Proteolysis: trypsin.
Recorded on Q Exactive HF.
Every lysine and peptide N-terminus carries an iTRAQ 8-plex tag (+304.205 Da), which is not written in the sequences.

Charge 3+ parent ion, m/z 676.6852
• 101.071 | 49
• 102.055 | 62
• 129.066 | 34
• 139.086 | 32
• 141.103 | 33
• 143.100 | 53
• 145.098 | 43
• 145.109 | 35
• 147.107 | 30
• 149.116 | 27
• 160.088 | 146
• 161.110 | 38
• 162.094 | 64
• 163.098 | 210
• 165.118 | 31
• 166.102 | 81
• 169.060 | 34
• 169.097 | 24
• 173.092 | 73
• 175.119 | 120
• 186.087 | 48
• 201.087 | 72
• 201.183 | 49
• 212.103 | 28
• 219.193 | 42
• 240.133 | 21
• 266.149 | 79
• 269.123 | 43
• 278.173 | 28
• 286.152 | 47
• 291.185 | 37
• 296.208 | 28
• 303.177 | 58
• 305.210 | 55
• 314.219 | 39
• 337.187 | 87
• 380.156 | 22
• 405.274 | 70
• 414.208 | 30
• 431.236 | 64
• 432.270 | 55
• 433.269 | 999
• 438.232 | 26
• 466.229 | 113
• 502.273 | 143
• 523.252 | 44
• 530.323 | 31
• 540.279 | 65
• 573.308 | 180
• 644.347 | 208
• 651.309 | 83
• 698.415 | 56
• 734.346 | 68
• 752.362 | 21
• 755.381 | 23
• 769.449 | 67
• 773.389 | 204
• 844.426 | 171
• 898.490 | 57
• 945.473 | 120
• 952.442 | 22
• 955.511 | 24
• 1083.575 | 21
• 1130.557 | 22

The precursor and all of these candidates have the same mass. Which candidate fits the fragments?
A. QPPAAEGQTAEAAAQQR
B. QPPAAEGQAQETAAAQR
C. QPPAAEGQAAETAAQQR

Option A.

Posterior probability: 0.99
Interpreted peaks: y1+ at 175.119, y2+ at 303.177, y3+ at 431.236, y4+ at 502.273, y5+ at 573.308, y6+ at 644.347, y7+ at 773.389, y8+ at 844.426, y9+ at 945.473, y11+ at 1130.557, b1+ at 433.269, b2+ at 530.323, b4+ at 698.415, b5+ at 769.449, b6+ at 898.490, b7+ at 955.511, b8+ at 1083.575, y2-NH3+ at 286.152, y3-NH3+ at 414.208, y7-H2O+ at 755.381, a1+ at 405.274, int PA-CO at 141.103, int TA-CO at 145.098, int PA at 169.097, int TA at 173.092, int GQ at 186.087, int AE at 201.087, int PAA at 240.133, int PPA at 266.149, int PPAA at 337.187, int PPAAE at 466.229, int PPAAEG at 523.252, Q immonium at 101.071, E immonium at 102.055, intact tag at 305.210